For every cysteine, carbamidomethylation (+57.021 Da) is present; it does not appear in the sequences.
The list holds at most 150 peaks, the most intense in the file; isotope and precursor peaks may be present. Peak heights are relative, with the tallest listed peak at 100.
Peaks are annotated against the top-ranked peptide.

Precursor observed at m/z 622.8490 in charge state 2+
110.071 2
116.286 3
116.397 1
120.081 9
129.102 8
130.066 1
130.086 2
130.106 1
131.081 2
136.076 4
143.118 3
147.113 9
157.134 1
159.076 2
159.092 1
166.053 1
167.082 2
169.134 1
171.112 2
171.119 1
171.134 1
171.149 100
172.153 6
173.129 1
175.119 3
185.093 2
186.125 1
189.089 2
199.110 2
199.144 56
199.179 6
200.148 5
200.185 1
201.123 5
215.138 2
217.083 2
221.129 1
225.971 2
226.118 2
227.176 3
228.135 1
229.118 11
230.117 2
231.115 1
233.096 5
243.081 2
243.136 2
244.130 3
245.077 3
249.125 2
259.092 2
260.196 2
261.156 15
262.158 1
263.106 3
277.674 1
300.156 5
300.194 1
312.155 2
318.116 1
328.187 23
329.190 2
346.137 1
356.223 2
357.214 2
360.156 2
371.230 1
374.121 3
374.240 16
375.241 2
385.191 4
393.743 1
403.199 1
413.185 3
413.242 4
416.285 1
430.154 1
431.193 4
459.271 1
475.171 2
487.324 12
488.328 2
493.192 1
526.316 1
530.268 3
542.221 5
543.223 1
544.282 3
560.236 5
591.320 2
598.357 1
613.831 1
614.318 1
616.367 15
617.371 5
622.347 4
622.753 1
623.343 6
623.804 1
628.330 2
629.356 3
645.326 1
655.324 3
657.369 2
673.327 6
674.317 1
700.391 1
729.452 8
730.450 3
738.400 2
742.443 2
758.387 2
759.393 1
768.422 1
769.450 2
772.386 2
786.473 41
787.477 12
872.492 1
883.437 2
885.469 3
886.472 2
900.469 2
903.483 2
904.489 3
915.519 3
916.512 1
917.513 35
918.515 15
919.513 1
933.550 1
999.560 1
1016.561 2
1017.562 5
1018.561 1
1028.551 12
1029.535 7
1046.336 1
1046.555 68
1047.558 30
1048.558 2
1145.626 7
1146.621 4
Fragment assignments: 147.11 y1 +K, 261.16 y2 +N, 374.24 y3 +L, 487.32 y4 +I, 616.37 y5 +E, 729.45 y6 +L, 786.47 y7 +G, 393.74 y7(2+), 917.51 y8 +M, 1046.56 y9 +E, 1145.63 y10 +V, 199.14 b2 +VV, 328.19 b3 +E, 129.10 y1-H2O, 130.09 y1-NH3, 244.13 y2-NH3, 357.21 y3-NH3, 598.36 y5-H2O, 356.22 y6-H2O(2+), 769.45 y7-NH3, 1028.55 y9-H2O, 1029.54 y9-NH3, 171.15 a2, 300.19 a3, 143.12 internal GL-CO, 171.11 internal GL, 199.18 internal IL-CO, 201.12 internal VE-CO, 215.14 internal LE-CO, 227.18 internal IL, 228.14 internal LN, 229.12 internal VE, 243.14 internal LE, 300.16 internal GLE, 360.16 internal VEM, 413.24 internal GLEI, 130.11 y1-H2O 13C, 172.15 a2 13C, 200.15 b2 13C, 262.16 y2 13C, 329.19 b3 13C, 375.24 y3 13C, 488.33 y4 13C, 617.37 y5 13C, 730.45 y6 13C, 787.48 y7 13C, 918.52 y8 13C, 919.51 y8 13C2, 1047.56 y9 13C, 1048.56 y9 13C2, 1146.62 y10 13C
Suggested sequence: VVEMGLEILNK
Certainty: 99%
Other possibilities: -
Calculated monoisotopic mass: 1243.6846 Da; Mass error: -0.9 ppm; Explained intensity: 75%; Bonds covered: 10 of 10; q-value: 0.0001; Precursor neutral mass: 1243.683 Da; Order taken from the database: none

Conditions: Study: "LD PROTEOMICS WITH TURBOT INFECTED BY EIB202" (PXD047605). The sample is from Scophthalmus maximus. Sample details: material: liver lipid droplets; time: 48 hours post-injection; treatment: PBS injection (control). Digested with trypsin. MS instrument: Q Exactive HF | fragmentation: HCD.